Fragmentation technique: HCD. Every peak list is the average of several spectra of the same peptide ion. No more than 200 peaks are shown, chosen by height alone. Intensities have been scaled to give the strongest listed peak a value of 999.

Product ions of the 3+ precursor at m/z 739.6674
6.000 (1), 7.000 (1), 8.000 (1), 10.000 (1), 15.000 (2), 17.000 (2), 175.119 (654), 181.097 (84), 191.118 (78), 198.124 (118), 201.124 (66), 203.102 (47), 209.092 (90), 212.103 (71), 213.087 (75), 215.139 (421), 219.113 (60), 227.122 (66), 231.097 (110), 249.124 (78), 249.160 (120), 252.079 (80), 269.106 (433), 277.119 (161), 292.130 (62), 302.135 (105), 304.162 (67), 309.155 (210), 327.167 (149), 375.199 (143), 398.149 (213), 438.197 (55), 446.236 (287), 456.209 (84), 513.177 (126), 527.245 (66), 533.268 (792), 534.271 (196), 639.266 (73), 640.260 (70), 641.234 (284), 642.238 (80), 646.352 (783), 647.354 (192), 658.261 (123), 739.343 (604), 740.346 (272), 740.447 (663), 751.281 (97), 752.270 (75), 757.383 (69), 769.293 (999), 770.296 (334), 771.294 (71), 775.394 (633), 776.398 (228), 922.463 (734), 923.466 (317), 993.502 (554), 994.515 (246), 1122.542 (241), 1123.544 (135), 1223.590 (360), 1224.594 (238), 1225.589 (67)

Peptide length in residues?
It has 19 residues.

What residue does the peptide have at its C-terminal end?
Arginine, R.

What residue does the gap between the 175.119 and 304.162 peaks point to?
Here the gap is 129.043, a match for glutamate (E) with its residue mass of 129.043.

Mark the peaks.
ion	m/z
y1	175.119
y2	304.162
y3	375.199
y4	446.236
y5	533.268
y6	646.352
y7	775.394
y8	922.463
y9	993.502
y10	1122.542
y11	1223.590
b2	269.106
b3	398.149
b4	513.177
b5	641.234
b6	769.293
y7-18	757.383
b6-18	751.281
b6-17	752.270
b11-18^2	639.266
internal-AF-28	191.118
internal-LS	201.124
internal-TE-28	203.102
internal-TE-18	213.087
internal-AF	219.113
internal-TE	231.097
internal-FE-28	249.124
internal-FE	277.119
internal-TEA	302.135
internal-PQT-18	309.155
internal-PQT	327.167
internal-PQTE	456.209
internal-PQTEA	527.245
y5 M+1	534.271
b5 M+1	642.238
y6 M+1	647.354
b6 M+1	770.296
b6 M+2	771.294
y7 M+1	776.398
y8 M+1	923.466
y9 M+1	994.515
y10 M+1	1123.544
y11 M+1	1224.594
y11 M+2	1225.589

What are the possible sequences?
MHEN[+0.9840]QQPQTEAFELSAAER
P(correct): 99%